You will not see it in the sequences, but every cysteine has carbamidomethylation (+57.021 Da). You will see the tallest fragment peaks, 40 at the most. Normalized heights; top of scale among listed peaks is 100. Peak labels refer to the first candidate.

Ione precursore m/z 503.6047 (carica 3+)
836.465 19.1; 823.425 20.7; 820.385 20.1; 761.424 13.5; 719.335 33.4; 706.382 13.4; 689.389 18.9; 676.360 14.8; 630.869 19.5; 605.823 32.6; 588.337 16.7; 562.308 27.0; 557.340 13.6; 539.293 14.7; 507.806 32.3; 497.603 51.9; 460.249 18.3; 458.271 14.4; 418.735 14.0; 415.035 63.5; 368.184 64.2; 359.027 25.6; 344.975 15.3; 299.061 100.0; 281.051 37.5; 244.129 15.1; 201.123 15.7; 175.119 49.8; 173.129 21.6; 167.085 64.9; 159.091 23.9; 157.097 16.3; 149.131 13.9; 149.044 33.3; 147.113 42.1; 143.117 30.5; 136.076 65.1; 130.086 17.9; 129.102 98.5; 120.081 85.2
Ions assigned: 175.12 is y1 +R; 460.25 is y4 +DLG; 588.34 is y5 +K; 689.39 is y6 +T; 836.47 is y7 +F; 418.74 is y7^2; 562.31 is y10^2 +SSI; 605.82 is y11^2 +S; 497.60 is prec-H2O^3; 120.08 is F immonium
Ranked matches:
  QGLSSSIFTKDLGR [firm, 99%]
Mods: none | Theoretical neutral mass: 1507.7995 Da | Mass error: -4.8 ppm | Cleavages seen: 7 of 13 | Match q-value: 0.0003 | Source protein: Alpha-aminoadipic semialdehyde dehydrogenase (ALDH7A1, P49419) | Residues: 453-466 | Measured neutral mass: 1507.792 Da | Order taken from the database: Q1-L3, S5-I7, D11-G13

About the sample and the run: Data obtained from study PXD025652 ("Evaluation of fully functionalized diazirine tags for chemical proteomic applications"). Origin (species): Homo sapiens. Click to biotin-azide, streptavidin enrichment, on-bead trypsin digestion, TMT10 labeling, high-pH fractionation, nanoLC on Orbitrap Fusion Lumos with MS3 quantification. Cleavage enzyme: trypsin. The instrument was Orbitrap Fusion Lumos, and the fragmentation method was HCD.